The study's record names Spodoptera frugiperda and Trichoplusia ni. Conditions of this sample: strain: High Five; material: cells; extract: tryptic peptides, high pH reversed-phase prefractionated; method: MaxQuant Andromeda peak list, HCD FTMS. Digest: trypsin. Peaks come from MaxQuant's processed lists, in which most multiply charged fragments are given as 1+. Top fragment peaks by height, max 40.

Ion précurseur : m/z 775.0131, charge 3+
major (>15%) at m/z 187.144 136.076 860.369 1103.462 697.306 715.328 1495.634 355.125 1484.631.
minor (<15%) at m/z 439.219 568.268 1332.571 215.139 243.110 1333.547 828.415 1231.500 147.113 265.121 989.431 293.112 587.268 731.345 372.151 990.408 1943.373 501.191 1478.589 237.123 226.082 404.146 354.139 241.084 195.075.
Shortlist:
  TIEENQIYTQNEYEEYEK: 99%
Modified residues: none; Formula: C101H147N23O40; Backbone bonds with an ion: 12 of 17; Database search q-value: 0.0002; Protein: Nucleobindin-2 isoform X1 (LOC113493950, A0A7E5VHL9); Location: 323-340; Observed mass: 2322.017 Da; Residues whose order the peaks leave open: T1-I2, E3-N5, N11-E12, Y16-E17
Peak identities:
ion	m/z
imm. Y	136.076
y1	147.113
a2	187.144
b2	215.139
internal YT-28	237.123
internal NQ	243.110
internal YT	265.121
internal EY	293.112
internal ENQ-18	354.139
internal ENQ	372.151
y3	439.219
y4	568.268
b5	587.268
y5	697.306
b6	715.328
b7	828.415
y6	860.369
y8	1103.462
y9	1231.500
y10	1332.571
y11-17	1478.589
y11	1495.634